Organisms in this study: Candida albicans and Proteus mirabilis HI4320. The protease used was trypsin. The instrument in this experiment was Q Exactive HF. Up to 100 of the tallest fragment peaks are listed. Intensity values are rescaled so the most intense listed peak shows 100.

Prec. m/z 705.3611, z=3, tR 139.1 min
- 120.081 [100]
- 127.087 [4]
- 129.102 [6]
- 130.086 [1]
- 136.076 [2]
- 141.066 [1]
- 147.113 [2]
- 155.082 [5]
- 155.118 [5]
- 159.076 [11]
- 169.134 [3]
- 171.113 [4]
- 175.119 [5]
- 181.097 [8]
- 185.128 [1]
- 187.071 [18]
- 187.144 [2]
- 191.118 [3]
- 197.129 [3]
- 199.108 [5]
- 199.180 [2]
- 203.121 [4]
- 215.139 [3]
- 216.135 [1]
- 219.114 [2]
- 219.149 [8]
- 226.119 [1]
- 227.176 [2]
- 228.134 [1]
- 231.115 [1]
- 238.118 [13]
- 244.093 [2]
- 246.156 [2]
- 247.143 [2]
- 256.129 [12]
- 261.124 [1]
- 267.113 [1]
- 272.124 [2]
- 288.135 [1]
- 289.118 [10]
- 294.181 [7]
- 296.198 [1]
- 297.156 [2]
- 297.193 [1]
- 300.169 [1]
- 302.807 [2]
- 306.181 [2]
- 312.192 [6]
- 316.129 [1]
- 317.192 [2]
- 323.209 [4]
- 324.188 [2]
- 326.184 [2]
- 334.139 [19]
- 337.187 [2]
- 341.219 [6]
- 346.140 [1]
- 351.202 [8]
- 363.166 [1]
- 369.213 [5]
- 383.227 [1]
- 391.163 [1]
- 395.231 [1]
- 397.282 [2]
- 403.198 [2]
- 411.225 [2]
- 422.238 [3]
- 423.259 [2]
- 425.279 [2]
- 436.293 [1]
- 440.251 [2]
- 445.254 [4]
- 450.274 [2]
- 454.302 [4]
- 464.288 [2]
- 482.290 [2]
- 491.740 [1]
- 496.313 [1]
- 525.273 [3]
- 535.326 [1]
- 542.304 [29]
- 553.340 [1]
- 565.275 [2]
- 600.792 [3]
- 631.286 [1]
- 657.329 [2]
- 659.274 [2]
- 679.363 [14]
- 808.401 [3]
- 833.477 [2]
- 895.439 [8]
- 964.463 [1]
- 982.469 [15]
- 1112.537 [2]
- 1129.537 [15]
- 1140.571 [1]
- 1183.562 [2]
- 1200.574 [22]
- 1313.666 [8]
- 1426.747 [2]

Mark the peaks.
175.119: y1 | 246.156: y2 | 317.192: y3 | 445.254: y5 | 542.304: y6 | 679.363: y7 | 808.401: y8 | 895.439: y9 | 982.469: y10 | 491.740: y10²⁺ | 1129.537: y11 | 565.275: y11²⁺ | 1200.574: y12 | 600.792: y12²⁺ | 1313.666: y13 | 657.329: y13²⁺ | 1426.747: y14 | 187.071: b2 | 334.139: b3 | 300.169: y3-NH3 | 525.273: y6-NH3 | 964.463: y10-H2O | 1183.562: y12-NH3 | 316.129: b3-H2O | 159.076: a2 | 127.087: int(GP-CO) | 155.082: int(GP) | 171.113: int(PT-CO) | 181.097: int(PT-H2O) | 185.128: int(IA) | 187.144: int(TL-CO) | 191.118: int(AF-CO) | 197.129: int(TL-H2O) | 199.108: int(PT) | 199.180: int(LI-CO) | 215.139: int(TL) | 219.114: int(AF) | 219.149: int(FV-CO) | 226.119: int(PGA) | 227.176: int(LI) | 238.118: int(GPT-H2O) | 247.143: int(FV) | 256.129: int(GPT) | 294.181: int(PTL-H2O) | 297.156: int(PGAA) | 312.192: int(PTL) | 369.213: int(GPTL) | 496.313: int(PTLIA) | 120.081: imm. F

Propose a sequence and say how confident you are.
* DAFVGPTLIAFSSEHPGAAAR - 0.99

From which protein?
Large ribosomal subunit protein uL10 (rplJ, B4EYV1, Proteus mirabilis), residues 74 to 94.

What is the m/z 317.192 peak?
Ion y3 is the peak at m/z 317.192: the last 3 residues (AAR), charge 1+.